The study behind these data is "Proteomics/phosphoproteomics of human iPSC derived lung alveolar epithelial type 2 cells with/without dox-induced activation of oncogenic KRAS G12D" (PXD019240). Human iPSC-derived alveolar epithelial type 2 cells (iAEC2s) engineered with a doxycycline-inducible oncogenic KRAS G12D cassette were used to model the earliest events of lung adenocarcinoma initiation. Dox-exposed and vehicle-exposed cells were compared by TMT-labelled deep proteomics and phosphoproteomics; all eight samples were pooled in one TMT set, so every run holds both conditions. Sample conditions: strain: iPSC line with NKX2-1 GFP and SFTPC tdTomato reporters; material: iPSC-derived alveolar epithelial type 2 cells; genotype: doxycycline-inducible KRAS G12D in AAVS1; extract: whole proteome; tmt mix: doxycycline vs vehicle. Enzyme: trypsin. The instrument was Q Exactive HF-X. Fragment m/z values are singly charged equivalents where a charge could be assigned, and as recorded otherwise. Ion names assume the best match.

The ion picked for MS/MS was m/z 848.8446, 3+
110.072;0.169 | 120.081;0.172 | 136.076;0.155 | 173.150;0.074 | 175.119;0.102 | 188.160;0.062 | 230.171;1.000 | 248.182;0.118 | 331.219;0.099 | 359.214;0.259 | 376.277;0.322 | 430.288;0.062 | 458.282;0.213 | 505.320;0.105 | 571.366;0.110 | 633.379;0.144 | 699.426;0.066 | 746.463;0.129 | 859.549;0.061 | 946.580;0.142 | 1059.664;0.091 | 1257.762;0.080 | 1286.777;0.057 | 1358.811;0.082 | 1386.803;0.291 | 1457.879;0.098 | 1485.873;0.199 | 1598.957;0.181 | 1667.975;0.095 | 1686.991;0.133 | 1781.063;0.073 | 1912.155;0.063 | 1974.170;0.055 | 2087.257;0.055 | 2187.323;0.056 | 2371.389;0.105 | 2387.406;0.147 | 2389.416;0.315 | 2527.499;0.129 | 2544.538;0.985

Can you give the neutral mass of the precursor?
Using (m/z − 1.00728) × 3, the mass is 2543.512 Da.

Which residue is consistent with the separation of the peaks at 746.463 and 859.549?
The interval measures 113.086 and matches leucine or isoleucine (L/I), residue mass 113.084.

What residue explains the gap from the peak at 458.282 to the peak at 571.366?
It works out to 113.084, which fits leucine or isoleucine (L/I) (residue mass 113.084).

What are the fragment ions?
{"376.28": "y1 +K[TMT6plex]", "505.32": "y2 +E", "633.38": "y3 +Q", "746.46": "y4 +L", "859.55": "y5 +L", "946.58": "y6 +S", "1059.66": "y7 +L", "1974.17": "y13", "2087.26": "y14 +I", "359.21": "b1 +[TMT6plex]-E", "458.28": "b2 +V", "571.37": "b3 +I", "699.43": "b4 +Q", "1257.76": "b7 +NSK[TMT6plex]", "1386.80": "b8 +E", "1485.87": "b9 +V", "1598.96": "b10 +L", "1912.16": "b13 +SLL", "1667.98": "b11-H2O", "1781.06": "b12-H2O", "331.22": "a1", "430.29": "a2", "1358.81": "a8", "1457.88": "a9", "2544.54": "p", "230.17": "whole tag"}

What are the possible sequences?
[TMT6plex]-EVIQNSK[TMT6plex]EVLSLLQEK[TMT6plex]
Certainty: high

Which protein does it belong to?
Monofunctional C1-tetrahydrofolate synthase, mitochondrial (MTHFD1L, Q6UB35), residues 77 to 92.

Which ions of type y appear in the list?
y1, y2, y3, y4, y5, y6, y7, y13 and y14.